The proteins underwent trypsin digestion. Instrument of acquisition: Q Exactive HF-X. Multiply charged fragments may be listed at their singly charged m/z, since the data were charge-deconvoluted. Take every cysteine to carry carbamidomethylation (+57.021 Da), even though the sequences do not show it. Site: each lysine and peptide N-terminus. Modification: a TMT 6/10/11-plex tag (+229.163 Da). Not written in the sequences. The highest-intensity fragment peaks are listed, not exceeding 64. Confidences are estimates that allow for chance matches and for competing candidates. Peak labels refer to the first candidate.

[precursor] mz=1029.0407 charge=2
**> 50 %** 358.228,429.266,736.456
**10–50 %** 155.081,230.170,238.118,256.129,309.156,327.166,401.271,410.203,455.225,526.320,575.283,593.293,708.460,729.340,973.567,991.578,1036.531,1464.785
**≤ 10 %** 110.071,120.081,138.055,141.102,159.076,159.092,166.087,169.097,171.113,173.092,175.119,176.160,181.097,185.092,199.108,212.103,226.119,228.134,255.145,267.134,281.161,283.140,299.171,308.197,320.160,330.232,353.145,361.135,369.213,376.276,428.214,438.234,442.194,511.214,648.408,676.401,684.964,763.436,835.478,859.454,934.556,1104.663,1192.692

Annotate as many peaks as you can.
166.087 = y1 +F, 267.134 = y2 +T, 593.293 = y6, 358.228 = b1 +Q, 429.266 = b2 +A, 526.320 = b3 +P, 736.456 = b5 +PL, 934.556 = b7 +PT, 991.578 = b8 +G, 1104.663 = b9 +L, 1464.785 = b13, 320.160 = y3-H2O, 575.283 = y6-H2O, 973.567 = b8-H2O, 330.232 = a1, 401.271 = a2, 708.460 = a5, 141.102 = internal AP-CO, 155.081 = internal PG, 159.076 = internal TG, 169.097 = internal AP, 171.113 = internal GL, 173.092 = internal TA, 181.097 = internal PT-H2O, 199.108 = internal PT, 238.118 = internal PTG-H2O, 256.129 = internal PTG, 308.197 = internal PPL, 327.166 = internal PGTA, 361.135 = internal SASD, 369.213 = internal LPTG, 428.214 = internal PGTAT, 120.081 = immonium F, 230.170 = cleaved tag

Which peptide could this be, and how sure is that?
#1 QAPPLPTGLSASDPGTATF - confident